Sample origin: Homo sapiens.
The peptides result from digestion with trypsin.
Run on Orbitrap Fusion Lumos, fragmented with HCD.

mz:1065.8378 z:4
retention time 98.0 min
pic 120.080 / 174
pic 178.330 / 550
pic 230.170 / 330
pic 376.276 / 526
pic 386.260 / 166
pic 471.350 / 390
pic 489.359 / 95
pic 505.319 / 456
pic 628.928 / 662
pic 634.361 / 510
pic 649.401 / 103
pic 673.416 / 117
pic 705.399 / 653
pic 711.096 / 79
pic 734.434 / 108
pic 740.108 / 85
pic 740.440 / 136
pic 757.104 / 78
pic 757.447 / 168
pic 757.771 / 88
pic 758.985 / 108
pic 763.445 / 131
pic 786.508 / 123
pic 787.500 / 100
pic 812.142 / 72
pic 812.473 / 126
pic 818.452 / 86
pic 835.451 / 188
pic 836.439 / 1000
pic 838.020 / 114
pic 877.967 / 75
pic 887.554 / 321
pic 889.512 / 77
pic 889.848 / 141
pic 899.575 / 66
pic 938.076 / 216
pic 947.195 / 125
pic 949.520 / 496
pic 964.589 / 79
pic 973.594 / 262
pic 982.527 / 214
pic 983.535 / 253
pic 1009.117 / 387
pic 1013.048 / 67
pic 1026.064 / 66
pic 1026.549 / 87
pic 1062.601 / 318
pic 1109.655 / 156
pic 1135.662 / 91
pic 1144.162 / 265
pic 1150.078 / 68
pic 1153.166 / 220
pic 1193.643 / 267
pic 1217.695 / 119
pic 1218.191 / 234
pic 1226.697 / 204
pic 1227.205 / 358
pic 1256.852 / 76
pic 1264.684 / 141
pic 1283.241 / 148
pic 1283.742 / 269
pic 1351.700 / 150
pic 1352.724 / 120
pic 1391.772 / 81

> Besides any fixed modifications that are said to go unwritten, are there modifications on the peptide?
Yes - a TMT 6/10/11-plex tag on K2, a TMT 6/10/11-plex tag on K7 and a TMT 6/10/11-plex tag on K34.

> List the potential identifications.
LK[TMT6plex]PAFIK[TMT6plex]PYGTVTAANSSFLTDGASAMLIMAEEK[TMT6plex]
Probability correct: 0.99

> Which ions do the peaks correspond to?
F immonium	120.080
tag ion	230.170
y1	376.276
b2	471.350
y2	505.319
b7 2+	628.928
y3	634.361
b14 3+	649.401
y4	705.399
b16 3+	711.096
b17 3+	740.108
b17 3+ iso1	740.440
b9 2+	758.985
b5	786.508
b10 2+	787.500
y5	836.439
b11 2+	838.020
b12 2+	887.554
b21 3+	889.512
b21 3+ iso1	889.848
b13 2+	938.076
y6	949.520
b14-H2O 2+	964.589
b14 2+	973.594
b15 2+	1009.117
y7	1062.601
b17 2+	1109.655
b18-H2O 2+	1144.162
b18 2+	1153.166
y8	1193.643
b19-H2O 2+	1217.695
b19-NH3 2+	1218.191
b19 2+	1226.697
b19 2+ iso1	1227.205
b7	1256.852
y9	1264.684
b20 2+	1283.241
b20 2+ iso1	1283.742
y10	1351.700

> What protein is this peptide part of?
Trifunctional enzyme subunit beta, mitochondrial (HADHB, P55084), residues 292 to 325.

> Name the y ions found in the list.
y1, y2, y3, y4, y5, y6, y7, y8, y9 and y10.

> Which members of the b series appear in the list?
b2, b5, b7, b9, b10, b11, b12, b13, b14, b15, b16, b17, b18, b19, b20 and b21.